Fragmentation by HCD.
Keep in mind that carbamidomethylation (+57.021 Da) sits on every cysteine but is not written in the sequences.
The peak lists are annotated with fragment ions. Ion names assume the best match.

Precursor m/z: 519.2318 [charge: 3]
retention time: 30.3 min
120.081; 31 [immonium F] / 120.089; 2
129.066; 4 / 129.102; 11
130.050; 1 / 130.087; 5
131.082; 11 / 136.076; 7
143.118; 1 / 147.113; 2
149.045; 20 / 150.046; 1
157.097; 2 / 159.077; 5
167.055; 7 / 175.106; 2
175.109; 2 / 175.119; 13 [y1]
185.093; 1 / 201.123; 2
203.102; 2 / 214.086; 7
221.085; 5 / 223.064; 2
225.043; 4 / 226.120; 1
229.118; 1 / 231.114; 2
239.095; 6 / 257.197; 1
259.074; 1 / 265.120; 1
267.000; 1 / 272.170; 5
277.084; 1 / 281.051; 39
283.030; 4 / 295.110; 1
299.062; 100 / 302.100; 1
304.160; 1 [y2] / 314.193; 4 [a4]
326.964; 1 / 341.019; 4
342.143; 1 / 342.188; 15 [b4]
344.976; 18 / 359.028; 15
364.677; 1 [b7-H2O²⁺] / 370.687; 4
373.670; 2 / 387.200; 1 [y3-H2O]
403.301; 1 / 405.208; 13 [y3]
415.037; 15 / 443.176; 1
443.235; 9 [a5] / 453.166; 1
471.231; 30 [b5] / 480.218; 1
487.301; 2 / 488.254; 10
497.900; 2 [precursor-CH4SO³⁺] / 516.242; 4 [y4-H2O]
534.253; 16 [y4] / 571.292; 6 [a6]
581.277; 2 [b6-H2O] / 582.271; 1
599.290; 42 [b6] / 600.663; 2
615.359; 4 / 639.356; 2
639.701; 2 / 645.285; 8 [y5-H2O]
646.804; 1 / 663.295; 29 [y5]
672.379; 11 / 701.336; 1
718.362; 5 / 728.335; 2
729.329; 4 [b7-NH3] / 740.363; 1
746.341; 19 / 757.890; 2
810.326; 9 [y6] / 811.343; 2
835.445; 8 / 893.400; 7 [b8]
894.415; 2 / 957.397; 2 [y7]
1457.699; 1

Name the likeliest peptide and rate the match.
{"RGGAEQFM[Oxidation]EETER": 0.99}

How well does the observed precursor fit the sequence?
Error +0.2 ppm vs. calculated m/z 519.2317.

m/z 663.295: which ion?
The annotation at m/z 663.295 is y5, which stands for the last 5 residues (EETER), charge 1+.

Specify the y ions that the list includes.
y1, y2, y3, y4, y5, y6 and y7.